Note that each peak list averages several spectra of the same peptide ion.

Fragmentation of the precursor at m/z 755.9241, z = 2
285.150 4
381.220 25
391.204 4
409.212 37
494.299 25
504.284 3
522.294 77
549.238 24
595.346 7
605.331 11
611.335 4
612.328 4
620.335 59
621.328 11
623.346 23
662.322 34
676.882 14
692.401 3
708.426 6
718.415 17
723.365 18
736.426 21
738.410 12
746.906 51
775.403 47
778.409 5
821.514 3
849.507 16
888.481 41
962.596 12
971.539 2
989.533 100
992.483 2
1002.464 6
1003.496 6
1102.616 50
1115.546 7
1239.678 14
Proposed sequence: GTLHLTILIENMR (0.99)
Monoisotopic mass: 1509.8337 Da | Explained intensity: 90%
Peak assignments:
285.150 4 n/a
381.220 25 a4+
391.204 4 b4-H2O+
409.212 37 b4+
494.299 25 a5+
504.284 3 b5-H2O+
522.294 77 b5+
549.238 24 y4+
595.346 7 a6+
605.331 11 b6-H2O+
611.335 4 y10-H2O++
612.328 4 n/a
620.335 59 y10++
621.328 11 n/a
623.346 23 b6+
662.322 34 y5+
676.882 14 y11++
692.401 3 n/a
708.426 6 a7+
718.415 17 b7-H2O+
723.365 18 n/a
736.426 21 b7+
738.410 12 n/a
746.906 51 precursor-H2O++
775.403 47 y6+
778.409 5 n/a
821.514 3 a8+
849.507 16 b8+
888.481 41 y7+
962.596 12 b9+
971.539 2 y8-H2O+
989.533 100 y8+
992.483 2 n/a
1002.464 6 n/a
1003.496 6 n/a
1102.616 50 y9+
1115.546 7 n/a
1239.678 14 y10+

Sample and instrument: Organism: Zea mays. Fragment ions were generated by CID.